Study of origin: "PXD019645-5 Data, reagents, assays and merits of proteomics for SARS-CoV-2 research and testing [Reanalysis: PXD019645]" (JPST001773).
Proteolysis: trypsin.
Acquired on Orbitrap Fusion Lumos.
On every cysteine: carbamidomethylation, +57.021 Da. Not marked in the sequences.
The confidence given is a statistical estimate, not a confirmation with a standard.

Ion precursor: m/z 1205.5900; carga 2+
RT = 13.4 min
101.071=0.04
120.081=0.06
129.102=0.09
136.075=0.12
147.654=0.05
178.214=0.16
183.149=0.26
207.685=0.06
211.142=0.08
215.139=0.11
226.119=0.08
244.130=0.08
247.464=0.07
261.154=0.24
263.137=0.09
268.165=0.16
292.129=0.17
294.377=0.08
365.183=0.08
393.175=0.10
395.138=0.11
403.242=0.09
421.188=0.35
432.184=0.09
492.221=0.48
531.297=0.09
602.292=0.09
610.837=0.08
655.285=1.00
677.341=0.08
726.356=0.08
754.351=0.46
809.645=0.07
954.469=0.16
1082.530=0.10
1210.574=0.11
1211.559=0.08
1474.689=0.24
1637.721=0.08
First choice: ITSGFGPIYTYQQSIVYACNK
P(correct): 0.99
Molecular formula: C110H164N26O33S; Monoisotopic mass: 2409.1675 Da; Error: -0.8 ppm; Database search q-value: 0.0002; Observed mass: 2409.165 Da
Peaks accounted for: 101.07 imm Q, 120.08 imm F, 129.10 y1-H2O+, 136.08 imm Y, 183.15 internal PI-CO, 211.14 internal PI, 215.14 b2+, 244.13 y2-NH3+, 261.15 y2+, 263.14 internal VY, 268.17 internal GPI, 292.13 internal YQ, 393.18 internal TYQ, 395.14 internal YAC, 421.19 y3+, 492.22 y4+, 655.29 y5+, 754.35 y6+, 954.47 y8+, 1082.53 y9+, 1210.57 y10+, 1474.69 y12+